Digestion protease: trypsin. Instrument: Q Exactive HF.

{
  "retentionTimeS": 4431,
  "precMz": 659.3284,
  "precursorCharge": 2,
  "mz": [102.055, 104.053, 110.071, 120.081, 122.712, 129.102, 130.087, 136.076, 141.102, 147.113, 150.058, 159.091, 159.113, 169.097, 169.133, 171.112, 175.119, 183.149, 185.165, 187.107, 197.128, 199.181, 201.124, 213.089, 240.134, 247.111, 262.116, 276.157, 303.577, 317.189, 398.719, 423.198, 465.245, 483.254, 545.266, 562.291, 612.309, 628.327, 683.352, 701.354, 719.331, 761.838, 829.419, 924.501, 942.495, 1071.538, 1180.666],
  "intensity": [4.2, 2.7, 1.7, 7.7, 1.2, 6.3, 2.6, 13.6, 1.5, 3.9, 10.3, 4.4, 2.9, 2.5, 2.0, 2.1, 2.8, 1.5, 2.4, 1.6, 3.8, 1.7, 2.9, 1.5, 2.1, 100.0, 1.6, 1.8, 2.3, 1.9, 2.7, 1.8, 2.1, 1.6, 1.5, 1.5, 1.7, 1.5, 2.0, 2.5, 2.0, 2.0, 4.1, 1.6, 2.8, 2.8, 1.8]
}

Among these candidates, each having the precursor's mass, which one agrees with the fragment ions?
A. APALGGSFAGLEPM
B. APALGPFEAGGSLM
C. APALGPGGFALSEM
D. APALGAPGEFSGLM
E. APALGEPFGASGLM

A; APALGGSFAGLEPM.

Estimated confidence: 99%
Annotated peaks:
150.058 → y1
247.111 → y2
169.097 → b2
240.134 → b3
701.354 → b8
829.419 → b10
942.495 → b11
1071.538 → b12
683.352 → b8-H2O
924.501 → b11-H2O
141.102 → a2
171.112 → LG internal
483.254 → PALGGS internal
102.055 → imm(E)
104.053 → imm(M)
120.081 → imm(F)